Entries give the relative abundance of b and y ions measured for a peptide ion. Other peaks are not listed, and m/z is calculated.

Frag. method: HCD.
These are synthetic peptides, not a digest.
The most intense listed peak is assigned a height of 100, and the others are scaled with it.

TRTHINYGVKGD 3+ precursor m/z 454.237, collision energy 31
134.045, Intensität 11 <y1+>
191.066, Intensität 11 <y2+>
248.635, Intensität 14 <b4++>
258.156, Intensität 2 <b2+>
305.177, Intensität 6 <b5++>
319.161, Intensität 23 <y3+>
359.204, Intensität 2 <b3+>
362.198, Intensität 31 <b6++>
418.230, Intensität 5 <y4+>
433.224, Intensität 1 <y8++>
443.730, Intensität 5 <b7++>
472.241, Intensität 29 <b8++>
475.251, Intensität 15 <y5+>
496.263, Intensität 100 <b4+>
521.775, Intensität 4 <b9++>
552.278, Intensität 1 <y10++>
609.347, Intensität 8 <b5+>
638.314, Intensität 13 <y6+>
723.390, Intensität 8 <b6+>
752.357, Intensität 15 <y7+>
943.474, Intensität 7 <b8+>
1042.543, Intensität 3 <b9+>

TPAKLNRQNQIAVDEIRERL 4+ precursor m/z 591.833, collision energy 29
132.102, Intensität 35 <y1+>
199.108, Intensität 73 <b2+>
270.145, Intensität 9 <b3+>
287.177, Intensität 7 <y4++>
313.187, Intensität 6 <b6++>
343.719, Intensität 51 <y5++>
398.240, Intensität 4 <b4+>
408.240, Intensität 36 <y6++>
550.807, Intensität 18 <y9++>
576.318, Intensität 10 <b10++>
607.349, Intensität 14 <y10++>
618.670, Intensität 26 <y15+++>
632.860, Intensität 6 <b11++>
656.364, Intensität 79 <y16+++>
668.378, Intensität 7 <b12++>
671.378, Intensität 7 <y11++>
699.063, Intensität 60 <y17+++>
722.742, Intensität 100 <y18+++>
728.399, Intensität 7 <y12++>
755.092, Intensität 15 <y19+++>
775.426, Intensität 8 <b14++>
839.947, Intensität 6 <b15++>

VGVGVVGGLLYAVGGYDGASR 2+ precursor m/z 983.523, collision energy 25
175.119, Intensität 6 <y1+>
256.166, Intensität 8 <b3+>
262.151, Intensität 7 <y2+>
313.187, Intensität 43 <b4+>
390.210, Intensität 21 <y4+>
412.255, Intensität 56 <b5+>
511.324, Intensität 32 <b6+>
725.321, Intensität 21 <y7+>
738.451, Intensität 21 <b9+>
782.343, Intensität 100 <y8+>
851.535, Intensität 32 <b10+>
881.411, Intensität 35 <y9+>
952.448, Intensität 65 <y10+>
1014.598, Intensität 14 <b11+>
1085.635, Intensität 17 <b12+>
1115.512, Intensität 67 <y11+>
1184.704, Intensität 14 <b13+>
1228.596, Intensität 50 <y12+>
1341.680, Intensität 11 <y13+>
1398.701, Intensität 28 <y14+>
1455.723, Intensität 77 <y15+>
1554.791, Intensität 54 <y16+>

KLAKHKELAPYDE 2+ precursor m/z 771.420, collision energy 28
148.060, Intensität 2 <y1+>
242.186, Intensität 3 <b2+>
263.087, Intensität 5 <y2+>
313.223, Intensität 5 <b3+>
426.151, Intensität 5 <y3+>
441.318, Intensität 16 <b4+>
510.322, Intensität 7 <b9++>
523.203, Intensität 100 <y4+>
558.848, Intensität 13 <b10++>
578.377, Intensität 5 <b5+>
594.241, Intensität 20 <y5+>
640.380, Intensität 36 <b11++>
650.830, Intensität 10 <y11++>
697.893, Intensität 93 <b12++>
706.472, Intensität 7 <b6+>
707.372, Intensität 14 <y12++>
835.515, Intensität 5 <b7+>
836.367, Intensität 2 <y7+>
948.599, Intensität 20 <b8+>
964.462, Intensität 8 <y8+>
1019.636, Intensität 85 <b9+>
1101.521, Intensität 17 <y9+>
1229.616, Intensität 5 <y10+>
1279.752, Intensität 3 <b11+>
1300.653, Intensität 5 <y11+>
1413.737, Intensität 2 <y12+>

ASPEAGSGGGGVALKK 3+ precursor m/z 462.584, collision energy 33
147.113, Intensität 51 <y1+>
159.076, Intensität 55 <b2+>
230.168, Intensität 10 <y4++>
275.208, Intensität 32 <y2+>
279.702, Intensität 10 <y5++>
308.213, Intensität 11 <y6++>
336.724, Intensität 37 <y7++>
365.235, Intensität 15 <y8++>
385.172, Intensität 11 <b4+>
388.292, Intensität 22 <y3+>
393.745, Intensität 18 <y9++>
437.261, Intensität 20 <y10++>
459.329, Intensität 100 <y4+>
465.772, Intensität 27 <y11++>
501.291, Intensität 52 <y12++>
558.397, Intensität 10 <y5+>
565.812, Intensität 25 <y13++>
614.338, Intensität 81 <y14++>
615.419, Intensität 10 <y6+>
672.440, Intensität 15 <y7+>
729.462, Intensität 14 <y8+>
786.483, Intensität 21 <y9+>
873.515, Intensität 9 <y10+>
930.537, Intensität 24 <y11+>
1001.574, Intensität 28 <y12+>
1130.616, Intensität 11 <y13+>